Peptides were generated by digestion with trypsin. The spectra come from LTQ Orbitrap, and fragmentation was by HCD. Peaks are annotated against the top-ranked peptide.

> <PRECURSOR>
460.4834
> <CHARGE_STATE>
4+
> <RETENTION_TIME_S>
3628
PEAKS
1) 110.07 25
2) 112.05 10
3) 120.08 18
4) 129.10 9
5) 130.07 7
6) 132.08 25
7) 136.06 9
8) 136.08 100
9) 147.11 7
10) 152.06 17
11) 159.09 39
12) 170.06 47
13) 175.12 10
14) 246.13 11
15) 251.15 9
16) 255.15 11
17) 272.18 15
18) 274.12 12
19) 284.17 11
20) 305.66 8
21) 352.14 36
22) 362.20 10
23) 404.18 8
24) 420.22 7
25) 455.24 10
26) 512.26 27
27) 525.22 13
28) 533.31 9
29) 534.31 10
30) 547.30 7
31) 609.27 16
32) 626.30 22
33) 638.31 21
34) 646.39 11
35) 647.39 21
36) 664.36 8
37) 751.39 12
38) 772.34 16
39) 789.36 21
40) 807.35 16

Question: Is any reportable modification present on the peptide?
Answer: Yes, namely carbamidomethylation on C6.

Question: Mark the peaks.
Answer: y1 147.11; y2 284.17; y4 455.24; y5 512.26; y6 626.30; y7 789.36; b5 664.36; y1-18 129.10; y6-17 609.27; y7-17 772.34; b6-17^2 404.18; a2 272.18; int(C(+57.02)I-28) 246.13; int(LH) 251.15; int(C(+57.02)I) 274.12; int(LHNC(+57.02)) 525.22; immonium H 110.07; immonium Y 136.08; immonium W 159.09

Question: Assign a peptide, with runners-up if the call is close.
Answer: WILHNC(+57.02)IIYNGGNHK
Confidence: 0.99

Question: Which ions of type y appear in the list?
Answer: y1, y2, y4, y5, y6 and y7.

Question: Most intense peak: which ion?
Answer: m/z: 136.08 | Ion: immonium Y | Description: the immonium ion of tyrosine

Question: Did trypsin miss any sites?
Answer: The peptide contains none.